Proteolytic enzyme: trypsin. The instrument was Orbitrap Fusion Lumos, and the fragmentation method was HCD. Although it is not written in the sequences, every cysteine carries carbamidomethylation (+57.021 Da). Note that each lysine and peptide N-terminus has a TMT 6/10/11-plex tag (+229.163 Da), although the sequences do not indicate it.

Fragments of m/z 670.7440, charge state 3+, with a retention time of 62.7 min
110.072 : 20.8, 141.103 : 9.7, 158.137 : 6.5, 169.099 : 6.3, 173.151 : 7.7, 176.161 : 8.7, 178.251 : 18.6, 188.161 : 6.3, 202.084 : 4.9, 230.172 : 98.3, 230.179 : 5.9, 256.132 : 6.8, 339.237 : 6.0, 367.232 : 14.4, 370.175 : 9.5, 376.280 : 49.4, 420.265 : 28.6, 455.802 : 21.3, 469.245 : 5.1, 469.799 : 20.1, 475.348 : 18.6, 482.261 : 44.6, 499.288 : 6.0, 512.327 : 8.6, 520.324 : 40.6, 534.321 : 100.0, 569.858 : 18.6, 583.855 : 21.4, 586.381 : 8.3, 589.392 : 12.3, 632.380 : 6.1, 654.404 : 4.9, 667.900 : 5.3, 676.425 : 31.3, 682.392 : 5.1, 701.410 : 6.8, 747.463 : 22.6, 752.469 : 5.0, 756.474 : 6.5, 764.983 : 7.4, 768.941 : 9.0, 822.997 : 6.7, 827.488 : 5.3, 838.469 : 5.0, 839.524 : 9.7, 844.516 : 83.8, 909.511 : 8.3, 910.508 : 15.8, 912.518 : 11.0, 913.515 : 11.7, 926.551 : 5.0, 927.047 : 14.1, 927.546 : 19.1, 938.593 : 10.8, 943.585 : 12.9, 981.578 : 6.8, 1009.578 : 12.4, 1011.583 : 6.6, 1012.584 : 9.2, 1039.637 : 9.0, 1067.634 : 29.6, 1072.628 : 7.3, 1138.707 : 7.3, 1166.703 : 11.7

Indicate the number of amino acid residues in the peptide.
Residues: 12.

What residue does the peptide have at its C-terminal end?
K (lysine).

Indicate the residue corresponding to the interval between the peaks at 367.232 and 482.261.
Observed 115.029, residue mass 115.027, matched to aspartate (D).

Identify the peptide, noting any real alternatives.
HDKVEVPASNVK, probability 99%

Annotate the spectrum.
110.072 [imm H]; 141.103 [int. PA-CO]; 169.099 [int. PA]; 202.084 [int. SN]; 230.172 [intact tag]; 256.132 [int. PAS]; 339.237 [a1]; 367.232 [b1]; 370.175 [int. PASN]; 376.280 [y1]; 420.265 [b3^2+]; 469.245 [int. PASNV]; 469.799 [b4^2+]; 475.348 [y2]; 482.261 [b2]; 534.321 [b5^2+]; 583.855 [b6^2+]; 586.381 [int. KVE]; 589.392 [y3]; 632.380 [b7^2+]; 667.900 [b8^2+]; 676.425 [y4]; 701.410 [int. DKVE]; 747.463 [y5]; 756.474 [y10-NH3^2+]; 764.983 [y10^2+]; 827.488 [y6-NH3]; 839.524 [b3]; 844.516 [y6]; 926.551 [y7-NH3]; 938.593 [b4]; 943.585 [y7]; 1039.637 [a5]; 1067.634 [b5]; 1072.628 [y8]; 1138.707 [a6]; 1166.703 [b6]

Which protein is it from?
Small ribosomal subunit protein uS8 (rpsH, B8G1Y0), residues 22 to 33.

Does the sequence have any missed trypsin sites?
Missed cleavage count: 1; located after K3.

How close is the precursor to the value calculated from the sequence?
From the calculated m/z, 670.7365, an error of +11.1 ppm follows.

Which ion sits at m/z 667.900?
m/z 667.900 is identified as b8^2+, representing the first 8 residues (HDKVEVPA), charge 2+.